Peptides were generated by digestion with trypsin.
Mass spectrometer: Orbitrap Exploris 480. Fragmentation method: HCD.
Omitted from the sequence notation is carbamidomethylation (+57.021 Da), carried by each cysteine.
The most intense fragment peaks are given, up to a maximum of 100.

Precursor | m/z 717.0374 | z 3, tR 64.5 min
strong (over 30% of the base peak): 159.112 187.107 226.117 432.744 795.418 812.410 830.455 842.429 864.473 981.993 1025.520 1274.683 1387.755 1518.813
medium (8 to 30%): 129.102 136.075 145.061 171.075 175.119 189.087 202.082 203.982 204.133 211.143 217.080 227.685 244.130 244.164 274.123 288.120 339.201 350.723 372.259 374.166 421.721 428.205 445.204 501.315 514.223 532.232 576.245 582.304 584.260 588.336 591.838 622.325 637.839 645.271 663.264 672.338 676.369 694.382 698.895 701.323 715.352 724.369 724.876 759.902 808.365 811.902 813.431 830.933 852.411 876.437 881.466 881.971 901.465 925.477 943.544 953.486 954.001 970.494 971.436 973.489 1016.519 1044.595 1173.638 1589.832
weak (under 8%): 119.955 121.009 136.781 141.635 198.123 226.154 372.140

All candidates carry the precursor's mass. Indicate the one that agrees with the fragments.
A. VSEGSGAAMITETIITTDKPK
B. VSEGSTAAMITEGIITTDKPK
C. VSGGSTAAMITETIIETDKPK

Option C. b and y ions with a match: 7 for A, 7 for B and 22 for C.

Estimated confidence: high, 99%
Annotated peaks:
129.10 y1-H2O
145.06 internal SG
159.11 a2
171.08 internal ST-H2O
187.11 b2
189.09 internal ST
202.08 internal SGG
217.08 internal TD
226.12 b3-H2O
226.15 y2-H2O
244.13 b3
244.16 y2
274.12 internal AAM
372.26 y3
588.34 y5
637.84 y11++
694.38 y12++
759.90 y13++
795.42 y14++
813.43 y7-NH3
830.46 y7
830.93 y15++
881.47 y16++
881.97 y16++ M+1
943.54 y8
953.49 b19++
973.49 y19-NH3++
981.99 y19++
1016.52 y20-H2O++
1025.52 y20++
1044.60 y9
1173.64 y10
1274.68 y11
1387.76 y12
1518.81 y13
1589.83 y14